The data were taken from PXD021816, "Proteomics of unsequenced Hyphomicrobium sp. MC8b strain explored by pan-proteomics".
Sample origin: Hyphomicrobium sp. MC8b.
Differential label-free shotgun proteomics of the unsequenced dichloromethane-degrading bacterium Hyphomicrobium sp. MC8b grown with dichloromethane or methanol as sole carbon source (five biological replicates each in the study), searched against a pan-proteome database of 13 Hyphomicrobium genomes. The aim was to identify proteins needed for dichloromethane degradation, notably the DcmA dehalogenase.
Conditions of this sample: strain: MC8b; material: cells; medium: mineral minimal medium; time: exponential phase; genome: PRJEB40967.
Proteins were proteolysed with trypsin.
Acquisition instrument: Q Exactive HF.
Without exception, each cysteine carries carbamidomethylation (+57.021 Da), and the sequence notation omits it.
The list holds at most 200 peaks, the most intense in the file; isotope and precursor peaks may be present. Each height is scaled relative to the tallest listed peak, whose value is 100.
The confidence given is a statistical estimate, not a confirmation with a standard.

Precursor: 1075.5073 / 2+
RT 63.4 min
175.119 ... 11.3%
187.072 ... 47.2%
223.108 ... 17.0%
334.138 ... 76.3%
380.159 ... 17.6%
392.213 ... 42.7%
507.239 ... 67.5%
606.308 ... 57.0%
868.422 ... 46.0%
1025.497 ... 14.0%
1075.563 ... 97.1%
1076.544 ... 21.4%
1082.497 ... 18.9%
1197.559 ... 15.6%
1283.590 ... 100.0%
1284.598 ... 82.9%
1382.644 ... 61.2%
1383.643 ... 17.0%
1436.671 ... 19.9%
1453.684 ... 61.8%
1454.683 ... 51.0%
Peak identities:
  392.213 y(4)
  507.239 y(5) +D
  606.308 y(6) +V
  1025.497 y(9) +YQQ
  1082.497 y(10) +G
  1283.590 y(12) +SN
  1382.644 y(13) +V
  1453.684 y(14) +A
  187.072 b(2) +GE
  334.138 b(3) +F
  1436.671 y(14)-NH3
  1284.598 y(12) isotope
  1383.643 y(13) isotope
  1454.683 y(14) isotope
Candidate sequences:
1) GEFYSIAVSNGYQQVDSGTK 99%
Modified residues: none
Formula: C94H140N24O34
Precursor mass error: +1.7 ppm
Share of listed intensity explained: 76%
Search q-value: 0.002
Precursor neutral mass: 2149.000 Da